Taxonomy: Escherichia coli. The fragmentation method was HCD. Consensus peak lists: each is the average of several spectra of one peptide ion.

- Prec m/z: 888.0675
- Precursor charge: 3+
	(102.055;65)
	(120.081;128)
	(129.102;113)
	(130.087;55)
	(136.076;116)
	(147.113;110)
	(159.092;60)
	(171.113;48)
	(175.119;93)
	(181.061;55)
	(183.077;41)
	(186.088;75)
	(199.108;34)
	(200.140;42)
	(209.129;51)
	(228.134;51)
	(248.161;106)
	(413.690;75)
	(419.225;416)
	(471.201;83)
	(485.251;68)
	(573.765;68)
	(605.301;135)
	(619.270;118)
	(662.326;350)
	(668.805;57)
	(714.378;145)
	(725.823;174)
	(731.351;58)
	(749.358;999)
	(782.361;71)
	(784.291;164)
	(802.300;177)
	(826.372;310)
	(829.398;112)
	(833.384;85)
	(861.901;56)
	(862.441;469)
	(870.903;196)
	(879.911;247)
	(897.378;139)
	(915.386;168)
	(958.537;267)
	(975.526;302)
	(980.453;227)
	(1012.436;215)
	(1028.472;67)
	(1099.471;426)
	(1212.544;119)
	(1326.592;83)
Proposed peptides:
* TPEGERYFPC(cam)VNISGEPEDYFR (0.99)
Elemental formula: C118H168N30O39S
Calculated mass: 2661.1806 Da
Bonds covered: 11 of 21
Order taken from the database: T1-P2, E3-Y7, P9-C10, G15-E16, P17-D19, Y20-F21
Peak labels: {"175.119": "y1", "485.251": "y3", "826.372": "y6", "413.690": "y6++", "1012.436": "y8", "1099.471": "y9", "1212.544": "y10", "1326.592": "y11", "199.108": "b2", "833.384": "b7", "980.453": "b8", "619.270": "b10++", "668.805": "b11++", "725.823": "b12++", "782.361": "b13++", "171.113": "a2", "471.201": "int. PC(cam)VN", "102.055": "E immonium", "120.081": "F immonium", "136.076": "Y immonium"}